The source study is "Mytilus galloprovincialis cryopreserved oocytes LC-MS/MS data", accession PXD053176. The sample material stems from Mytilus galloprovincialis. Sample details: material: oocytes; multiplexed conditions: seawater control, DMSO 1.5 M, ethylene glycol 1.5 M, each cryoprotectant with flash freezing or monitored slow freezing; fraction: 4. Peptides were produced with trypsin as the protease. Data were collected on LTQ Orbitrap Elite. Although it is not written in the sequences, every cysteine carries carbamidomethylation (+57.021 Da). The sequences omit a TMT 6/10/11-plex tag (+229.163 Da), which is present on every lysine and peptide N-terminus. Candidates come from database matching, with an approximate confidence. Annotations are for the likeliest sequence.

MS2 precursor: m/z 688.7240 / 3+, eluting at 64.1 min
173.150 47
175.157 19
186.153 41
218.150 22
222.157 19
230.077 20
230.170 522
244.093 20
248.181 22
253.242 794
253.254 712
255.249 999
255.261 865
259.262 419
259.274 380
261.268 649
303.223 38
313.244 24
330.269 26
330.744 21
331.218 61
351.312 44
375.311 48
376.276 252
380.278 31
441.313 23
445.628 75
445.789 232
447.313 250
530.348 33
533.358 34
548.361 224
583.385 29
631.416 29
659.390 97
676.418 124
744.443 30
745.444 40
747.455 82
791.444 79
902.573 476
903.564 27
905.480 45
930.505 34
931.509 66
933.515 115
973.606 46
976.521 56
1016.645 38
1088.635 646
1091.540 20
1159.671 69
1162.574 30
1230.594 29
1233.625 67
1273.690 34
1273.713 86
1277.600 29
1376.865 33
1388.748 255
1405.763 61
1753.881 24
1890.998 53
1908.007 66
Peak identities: tag ion = 230.170 | a1 = 303.223 | b1 = 331.218 | y1 = 376.276 | y2 = 447.313 | y3-H2O = 530.348 | y3 = 548.361 | y4-NH3 = 659.390 | y4 = 676.418 | y5 = 791.444 | b4 = 902.573 | y6 = 905.480 | b5 = 973.606 | y7 = 976.521 | b6 = 1088.635 | y8 = 1091.540 | b7 = 1159.671 | b8 = 1273.713 | b9 = 1388.748
Best hit: TKVDADANDQTAK
Est. probability: 99%
Close rivals: nothing close
PTMs: only the fixed ones
Chemical formula: C79[13C]12H153N20[15N]3O30
Precursor mass error: +1.7 ppm
Backbone bonds with an ion: 10 of 12
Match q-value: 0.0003
Observed mass: 2063.150 Da
Stretches of unproven order: K2-D4